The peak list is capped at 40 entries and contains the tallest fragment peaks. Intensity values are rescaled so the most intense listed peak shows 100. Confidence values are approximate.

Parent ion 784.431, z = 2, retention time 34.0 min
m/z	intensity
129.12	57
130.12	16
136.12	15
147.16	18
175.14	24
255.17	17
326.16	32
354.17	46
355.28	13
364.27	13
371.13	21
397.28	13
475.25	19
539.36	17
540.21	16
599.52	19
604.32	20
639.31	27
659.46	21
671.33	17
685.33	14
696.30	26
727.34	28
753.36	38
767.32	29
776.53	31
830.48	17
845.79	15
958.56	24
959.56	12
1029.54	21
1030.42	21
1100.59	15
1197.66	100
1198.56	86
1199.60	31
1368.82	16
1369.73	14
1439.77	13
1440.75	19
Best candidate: KAGNPAAQLLEQTAR (99%)
Elemental formula: C66H114N22O22
Monoisotopic mass: 1566.8478 Da
Precursor neutral mass: 1566.847 Da
Fragment ions: 175.14 [y1+]; 354.17 [b4-NH3+]; 355.28 [b4-NH3+ iso1]; 371.13 [b4+]; 475.25 [y4+]; 539.36 [b6+]; 599.52 [y11++]; 604.32 [y5+]; 685.33 [y13++]; 830.48 [y7+]; 958.56 [y8+]; 959.56 [y8+ iso1]; 1029.54 [y9+]; 1100.59 [y10+]; 1197.66 [y11+]; 1198.56 [y11+ iso1]; 1368.82 [y13+]; 1369.73 [y13+ iso1]; 1439.77 [y14+]

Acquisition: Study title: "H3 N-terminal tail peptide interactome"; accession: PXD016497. The sample material stems from Xenopus laevis. Streptavidin beads carrying biotinylated H3.3 tail peptides incubated with interphase or mitotic egg extracts, washed, on-bead trypsin/LysC digestion, C18 StageTip desalting; RSLCnano nanoLC coupled to an Orbitrap Fusion Tribrid; Sequest HF search (Proteome Discoverer). Conditions of this sample: material: egg extract; extract: biotinylated H3.3 N-terminal tail peptide pull-down, streptavidin beads. The protease here was trypsin. Fragmentation: HCD. Low-resolution MS/MS; allow 0.5 m/z on fragment masses.